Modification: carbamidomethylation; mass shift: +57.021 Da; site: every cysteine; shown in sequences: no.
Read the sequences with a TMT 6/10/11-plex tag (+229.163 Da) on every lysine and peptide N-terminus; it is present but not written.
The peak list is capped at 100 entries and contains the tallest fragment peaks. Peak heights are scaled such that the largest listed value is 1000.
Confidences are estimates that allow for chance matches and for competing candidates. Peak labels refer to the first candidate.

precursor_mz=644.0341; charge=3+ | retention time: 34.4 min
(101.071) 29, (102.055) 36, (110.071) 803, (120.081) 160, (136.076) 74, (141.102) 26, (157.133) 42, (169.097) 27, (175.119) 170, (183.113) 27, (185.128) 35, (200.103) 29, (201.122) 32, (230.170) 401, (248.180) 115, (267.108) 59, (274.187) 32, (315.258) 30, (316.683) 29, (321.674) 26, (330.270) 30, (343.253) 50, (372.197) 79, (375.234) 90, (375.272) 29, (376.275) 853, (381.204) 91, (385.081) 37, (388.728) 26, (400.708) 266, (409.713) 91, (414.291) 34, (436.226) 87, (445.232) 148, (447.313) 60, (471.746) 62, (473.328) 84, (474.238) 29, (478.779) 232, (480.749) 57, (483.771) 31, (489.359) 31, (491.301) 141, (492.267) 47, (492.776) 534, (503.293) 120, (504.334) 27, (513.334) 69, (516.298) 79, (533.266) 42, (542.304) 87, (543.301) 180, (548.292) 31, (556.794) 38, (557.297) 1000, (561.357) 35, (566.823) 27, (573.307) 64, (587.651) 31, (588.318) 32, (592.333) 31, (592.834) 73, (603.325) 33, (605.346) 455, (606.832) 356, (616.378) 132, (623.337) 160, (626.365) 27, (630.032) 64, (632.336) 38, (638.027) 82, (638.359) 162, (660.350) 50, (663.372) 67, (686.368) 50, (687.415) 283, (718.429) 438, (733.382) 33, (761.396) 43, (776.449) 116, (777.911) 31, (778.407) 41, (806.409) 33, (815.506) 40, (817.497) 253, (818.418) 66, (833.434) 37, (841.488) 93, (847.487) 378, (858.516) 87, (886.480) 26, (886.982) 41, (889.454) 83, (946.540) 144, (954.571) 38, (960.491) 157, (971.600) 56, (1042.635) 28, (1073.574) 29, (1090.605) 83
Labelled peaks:
376.28  y1
491.30  y2
605.35  y3
718.43  y4
817.50  y5
946.54  y6
542.30  y7(2+)
343.25  b1
414.29  b2
561.36  b3
776.45  b6
847.49  b7
492.78  b8(2+)
557.30  b9(2+)
606.83  b10(2+)
663.37  b11(2+)
777.91  b13(2+)
588.32  y3-17
483.77  b8-18(2+)
548.29  b9-18(2+)
315.26  a1
638.03  parent-18(3+)
638.36  parent-17(3+)
267.11  HE internal
102.06  imm E
110.07  imm H
120.08  imm F
230.17  tag ion
778.41  b13(2+) iso1
Ranked matches: {"IAFTGGAHEVLNDK": 0.99}
PTMs: only the fixed ones; Elemental formula: C81[13C]8H142N20[15N]2O25; Monoisotopic mass: 1929.0726 Da; Precursor mass error: +4.1 ppm; Matched intensity: 58%; Cleavages seen: 11 of 13; Source protein: Large ribosomal subunit protein uL10 (rplJ, A0ABX6NLF8); Location: 60-73; Taxon: Oceanidesulfovibrio marinus; Neutral mass: 1929.080 Da; Order not fixed by the main ion series: T4-G6

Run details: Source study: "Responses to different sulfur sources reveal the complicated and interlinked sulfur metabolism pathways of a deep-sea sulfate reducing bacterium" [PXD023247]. Species sampled: Oceanidesulfovibrio marinus. Sample conditions: run type: fraction series; strain: CS1; material: cells. The peptides result from digestion with trypsin. Tandem mass spectra were obtained on Q Exactive Plus by means of HCD fragmentation.